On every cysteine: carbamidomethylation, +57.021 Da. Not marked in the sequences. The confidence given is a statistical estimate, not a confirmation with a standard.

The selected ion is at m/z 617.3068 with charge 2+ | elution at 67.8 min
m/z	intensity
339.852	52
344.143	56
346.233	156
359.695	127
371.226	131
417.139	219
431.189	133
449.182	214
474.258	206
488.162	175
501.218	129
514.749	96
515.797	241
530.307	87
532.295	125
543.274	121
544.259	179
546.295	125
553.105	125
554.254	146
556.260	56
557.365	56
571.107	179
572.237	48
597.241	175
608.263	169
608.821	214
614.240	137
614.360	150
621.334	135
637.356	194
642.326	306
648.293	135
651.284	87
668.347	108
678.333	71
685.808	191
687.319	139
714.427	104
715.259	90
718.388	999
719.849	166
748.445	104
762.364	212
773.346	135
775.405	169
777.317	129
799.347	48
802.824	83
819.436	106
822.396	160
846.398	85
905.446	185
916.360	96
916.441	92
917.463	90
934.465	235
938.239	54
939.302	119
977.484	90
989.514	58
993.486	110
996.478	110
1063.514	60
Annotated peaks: 474.258 y_4, 621.334 y_5, 718.388 y_6, 359.695 y_6^2+, 819.436 y_7, 934.465 y_8, 1063.514 y_9, 916.441 y_8-18, 431.189 internal PFEG
Hits:
#1 GIEDTPFEGIR	0.99
Mass error: -3.8 ppm
Source protein: NADPH--cytochrome P450 reductase (ccr1, P36587)
Location: 140-150
Protein's organism: Schizosaccharomyces pombe
Observed mass: 1232.599 Da
Residues the ladder does not order: G1-I2, E8-R11

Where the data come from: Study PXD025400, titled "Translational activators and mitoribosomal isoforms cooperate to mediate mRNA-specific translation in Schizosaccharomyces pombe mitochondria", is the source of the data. The specimen is from Schizosaccharomyces pombe 927. The sample: material: mitochondria; extract: anti-cMyc immunoprecipitate. For digestion, trypsin was used. The mass spectrometer was timsTOF Pro.